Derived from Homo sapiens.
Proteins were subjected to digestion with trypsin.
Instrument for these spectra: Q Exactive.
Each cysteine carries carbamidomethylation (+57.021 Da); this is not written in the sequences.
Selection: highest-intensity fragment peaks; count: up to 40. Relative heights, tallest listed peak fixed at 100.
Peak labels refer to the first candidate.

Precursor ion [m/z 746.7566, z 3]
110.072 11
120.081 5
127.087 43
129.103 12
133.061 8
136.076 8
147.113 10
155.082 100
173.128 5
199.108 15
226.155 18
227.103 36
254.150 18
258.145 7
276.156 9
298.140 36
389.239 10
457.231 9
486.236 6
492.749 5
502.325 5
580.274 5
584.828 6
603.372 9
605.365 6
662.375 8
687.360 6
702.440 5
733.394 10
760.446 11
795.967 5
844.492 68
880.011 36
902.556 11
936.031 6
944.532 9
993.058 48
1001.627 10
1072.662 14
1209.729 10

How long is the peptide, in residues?
23 residues in total.

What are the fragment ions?
147.11 y1 +K | 276.16 y2 +E | 389.24 y3 +L | 502.33 y4 +L | 603.37 y5 +T | 702.44 y6 +V | 902.56 y8 +TV | 1001.63 y9 +V | 1072.66 y10 +A | 1209.73 y11 +H | 605.37 y11(2+) | 760.45 y15(2+) | 795.97 y16(2+) +A | 844.49 y17(2+) +P | 880.01 y18(2+) +A | 944.53 y19(2+) +E | 993.06 y20(2+) +P | 662.38 y20(3+) | 155.08 b2 +GP | 254.15 b3 +V | 129.10 y1-H2O | 258.15 y2-H2O | 127.09 a2 | 226.16 a3 | 199.11 int(PE-CO) | 227.10 int(PE) | 298.14 int(PEA) | 110.07 immonium H

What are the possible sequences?
GPVPEAPAGGPVHAVTVVTLLEK
Estimated probability: 99%